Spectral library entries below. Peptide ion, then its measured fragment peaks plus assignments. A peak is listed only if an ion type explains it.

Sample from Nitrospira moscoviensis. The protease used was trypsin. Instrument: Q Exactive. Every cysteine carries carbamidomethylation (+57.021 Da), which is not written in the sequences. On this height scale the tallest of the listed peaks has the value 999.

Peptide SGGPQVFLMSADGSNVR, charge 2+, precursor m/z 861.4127
```
	1295.638;250 (y12)
	1196.566;999 (y11)
	1179.554;56 (y11-NH3)
	1178.554;43 (y11-H2O)
	1049.497;504 (y10)
	936.415;462 (y9)
	805.376;437 (y8)
	718.348;135 (y7)
	673.332;45 (b7)
	655.316;39 (b7-H2O)
	647.309;95 (y6)
	532.281;726 (y5)
	526.261;137 (b6)
	509.237;77 (b6-NH3)
	508.248;59 (b6-H2O)
	498.265;106 (a6)
	472.254;34 (internal PQVF)
	427.191;175 (b5)
	410.167;62 (b5-NH3)
	409.181;94 (b5-H2O)
	403.196;30 (y8²⁺)
	388.230;45 (y3)
	382.208;41 (internal GPQV)
	371.201;35 (y3-NH3)
	340.160;67 (internal GGPQ)
	325.185;109 (internal PQV)
	283.138;156 (internal GPQ)
	281.124;75 (b4-H2O)
	257.158;38 (y2-NH3)
	226.117;470 (internal PQ)
	175.118;190 (y1)
	155.080;37 (internal GP)
	127.086;37 (internal GP-CO)
```
Chance of being right: 99%